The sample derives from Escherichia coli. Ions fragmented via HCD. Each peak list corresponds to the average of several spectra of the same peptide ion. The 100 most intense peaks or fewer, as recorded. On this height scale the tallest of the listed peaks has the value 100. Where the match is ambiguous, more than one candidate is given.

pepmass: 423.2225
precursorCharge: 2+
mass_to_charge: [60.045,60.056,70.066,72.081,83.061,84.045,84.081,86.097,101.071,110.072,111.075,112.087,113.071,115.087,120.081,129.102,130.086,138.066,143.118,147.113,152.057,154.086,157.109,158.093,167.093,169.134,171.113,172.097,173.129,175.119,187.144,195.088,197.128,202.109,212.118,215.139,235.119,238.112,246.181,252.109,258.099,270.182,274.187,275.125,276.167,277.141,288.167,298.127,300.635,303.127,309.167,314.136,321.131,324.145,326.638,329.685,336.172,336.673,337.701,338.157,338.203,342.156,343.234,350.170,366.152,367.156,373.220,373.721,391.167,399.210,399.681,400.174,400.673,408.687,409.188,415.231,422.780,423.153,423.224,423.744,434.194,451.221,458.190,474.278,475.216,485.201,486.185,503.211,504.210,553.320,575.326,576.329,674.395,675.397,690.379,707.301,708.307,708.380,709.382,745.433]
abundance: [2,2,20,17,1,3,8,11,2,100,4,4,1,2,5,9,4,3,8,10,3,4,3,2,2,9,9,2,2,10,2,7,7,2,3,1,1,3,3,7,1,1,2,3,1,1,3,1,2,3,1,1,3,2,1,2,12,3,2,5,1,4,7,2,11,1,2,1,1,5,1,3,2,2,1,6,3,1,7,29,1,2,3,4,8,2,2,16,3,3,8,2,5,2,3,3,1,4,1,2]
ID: HGGNHPVK, probability 99%
Mods: none
Formula: C36H56N14O10
Calculated monoisotopic mass: 844.4304 Da
Intensity explained: 54%
Cleavages seen: 7 of 7
Protein match: Carbamoyl phosphate synthase small chain (carA, P0A6F1)
Protein positions: 291-298
Order not fixed by the main ion series: none
Explained peaks: y(1) 147.113 | y(2) 246.181 | y(3) 343.234 | y(7) 708.380 | b(2) 195.088 | b(3) 252.109 | b(4) 366.152 | b(5) 503.211 | b(6)++ 300.635 | b(7)++ 350.170 | y(1)-H2O 129.102 | y(1)-NH3 130.086 | b(5)-H2O 485.201 | b(5)-NH3 486.185 | a(2) 167.093 | a(4) 338.157 | a(5) 475.216 | parent++ 423.224 | int PV-CO 169.134 | int PV 197.128 | int HP 235.119 | immonium P 70.066 | immonium V 72.081 | immonium K-NH3 84.081 | immonium H 110.072 | immonium H isotope 111.075 | b(4) isotope 367.156 | b(5) isotope 504.210 | y(7) isotope 709.382